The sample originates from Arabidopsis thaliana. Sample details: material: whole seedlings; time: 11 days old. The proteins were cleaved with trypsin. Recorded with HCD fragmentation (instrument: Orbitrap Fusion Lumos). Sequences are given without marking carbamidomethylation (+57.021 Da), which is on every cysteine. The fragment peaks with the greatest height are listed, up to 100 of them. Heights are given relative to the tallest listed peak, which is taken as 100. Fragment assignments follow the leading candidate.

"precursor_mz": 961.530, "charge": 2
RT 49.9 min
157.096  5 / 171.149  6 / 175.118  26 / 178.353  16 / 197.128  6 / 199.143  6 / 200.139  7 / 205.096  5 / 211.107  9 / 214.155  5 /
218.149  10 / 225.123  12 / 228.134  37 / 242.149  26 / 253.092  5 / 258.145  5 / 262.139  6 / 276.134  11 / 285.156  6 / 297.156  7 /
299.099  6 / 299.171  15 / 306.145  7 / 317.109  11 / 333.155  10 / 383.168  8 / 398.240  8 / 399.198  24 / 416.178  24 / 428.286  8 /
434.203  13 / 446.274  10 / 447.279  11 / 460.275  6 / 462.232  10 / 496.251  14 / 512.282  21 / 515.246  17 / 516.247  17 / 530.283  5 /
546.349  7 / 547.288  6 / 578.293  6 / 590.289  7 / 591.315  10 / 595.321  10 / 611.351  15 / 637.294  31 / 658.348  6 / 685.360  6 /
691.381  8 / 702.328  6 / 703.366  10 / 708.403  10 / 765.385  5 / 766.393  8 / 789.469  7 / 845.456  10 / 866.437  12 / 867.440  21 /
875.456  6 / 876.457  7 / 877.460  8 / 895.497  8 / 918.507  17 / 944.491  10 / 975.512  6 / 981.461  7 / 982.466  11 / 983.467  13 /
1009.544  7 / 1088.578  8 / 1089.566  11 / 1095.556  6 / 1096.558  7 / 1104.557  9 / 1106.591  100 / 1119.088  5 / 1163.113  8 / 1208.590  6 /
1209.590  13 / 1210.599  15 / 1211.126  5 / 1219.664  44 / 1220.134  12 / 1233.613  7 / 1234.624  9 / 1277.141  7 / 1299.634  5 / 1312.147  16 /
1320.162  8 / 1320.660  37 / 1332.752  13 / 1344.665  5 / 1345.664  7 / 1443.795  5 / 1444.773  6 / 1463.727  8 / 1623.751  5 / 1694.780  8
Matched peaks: 262.139 = y2 +DK; 399.198 = y3 +H; 512.282 = y4 +L; 611.351 = y5 +V; 895.497 = y8 +GNI; 1009.544 = y9 +N; 1106.591 = y10 +P; 1219.664 = y11 +L; 1332.752 = y12 +I; 157.096 = b2 +GV; 258.145 = b3 +T; 462.232 = b5 +GF; 590.289 = b6 +Q; 703.366 = b7 +I; 1088.578 = y10-H2O; 1089.566 = y10-NH3; 1443.795 = y13-NH3; 297.156 = b4-H2O; 685.360 = b7-H2O; 285.156 = int GNI; 306.145 = int TGF; 333.155 = int GFQ; 383.168 = int PNGN; 434.203 = int TGFQ; 496.251 = int PNGNI; 595.321 = int PNGNIV
First choice: GVTGFQILPNGNIVLHDK
ID confidence: 99%
Modified residues: none
Chemical formula: C87H140N24O25
Theoretical neutral mass: 1921.0421 Da
Intensity explained: 33%
Bond coverage: 12 of 17
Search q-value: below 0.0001
Order not fixed by the main ion series: G1-V2, G4-F5, G11-I13, D17-K18